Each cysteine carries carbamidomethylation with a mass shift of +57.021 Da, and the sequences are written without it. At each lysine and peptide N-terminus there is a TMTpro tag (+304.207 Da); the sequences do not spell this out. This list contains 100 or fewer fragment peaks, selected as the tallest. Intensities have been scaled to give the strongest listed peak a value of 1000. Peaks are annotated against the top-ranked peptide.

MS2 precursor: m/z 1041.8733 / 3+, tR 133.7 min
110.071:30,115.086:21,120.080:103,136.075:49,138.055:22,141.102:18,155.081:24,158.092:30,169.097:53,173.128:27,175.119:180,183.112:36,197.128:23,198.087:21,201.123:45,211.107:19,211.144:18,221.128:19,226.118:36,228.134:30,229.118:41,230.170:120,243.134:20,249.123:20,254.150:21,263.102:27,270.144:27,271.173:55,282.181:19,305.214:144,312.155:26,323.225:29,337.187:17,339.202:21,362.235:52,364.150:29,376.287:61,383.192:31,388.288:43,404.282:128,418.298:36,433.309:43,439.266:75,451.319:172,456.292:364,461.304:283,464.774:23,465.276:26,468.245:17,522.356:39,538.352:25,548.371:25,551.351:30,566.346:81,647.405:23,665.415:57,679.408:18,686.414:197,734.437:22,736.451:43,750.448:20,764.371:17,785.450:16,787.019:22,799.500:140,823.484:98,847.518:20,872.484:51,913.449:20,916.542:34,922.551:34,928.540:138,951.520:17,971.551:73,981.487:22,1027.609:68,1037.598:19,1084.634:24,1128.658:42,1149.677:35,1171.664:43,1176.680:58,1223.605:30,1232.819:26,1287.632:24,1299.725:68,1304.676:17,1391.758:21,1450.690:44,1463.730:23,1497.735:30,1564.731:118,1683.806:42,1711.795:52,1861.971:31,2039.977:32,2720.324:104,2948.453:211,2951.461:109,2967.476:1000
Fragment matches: [(175.119, "y1 +R"), (456.292, "y4 +PAL"), (785.450, "y7 +TVE"), (872.484, "y8 +S"), (971.551, "y9 +V"), (1084.634, "y10 +I"), (1171.664, "y11 +S"), (1299.725, "y12 +Q"), (2720.324, "y24"), (404.282, "b1 +V"), (551.351, "b2 +F"), (679.408, "b3 +Q"), (951.520, "b6 +SNA"), (1450.690, "b10"), (1564.731, "b11 +N"), (1711.795, "b12 +F"), (2039.977, "b15 +IQS"), (158.092, "y1-17"), (271.173, "y2-17"), (439.266, "y4-17"), (376.287, "a1"), (1683.806, "a12"), (282.181, "int. PAL"), (120.080, "immonium F"), (136.075, "immonium Y"), (305.214, "intact tag")]
Possible sequences:
* VFQSNANYAENFIQSIVSTVEPALR + a sodium ion in place of a proton (+21.982 Da) (site open) 90%
Protein: Phosphoglucomutase-1 (Pgm1, Q9D0F9)
Location: 28-52
Protein's organism: Mus musculus
Observed mass: 3122.598 Da

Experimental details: Organism(s): Mus musculus. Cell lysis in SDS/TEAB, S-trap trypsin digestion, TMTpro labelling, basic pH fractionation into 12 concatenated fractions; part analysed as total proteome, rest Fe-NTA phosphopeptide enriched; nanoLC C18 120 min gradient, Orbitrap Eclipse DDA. Digestion protease: trypsin.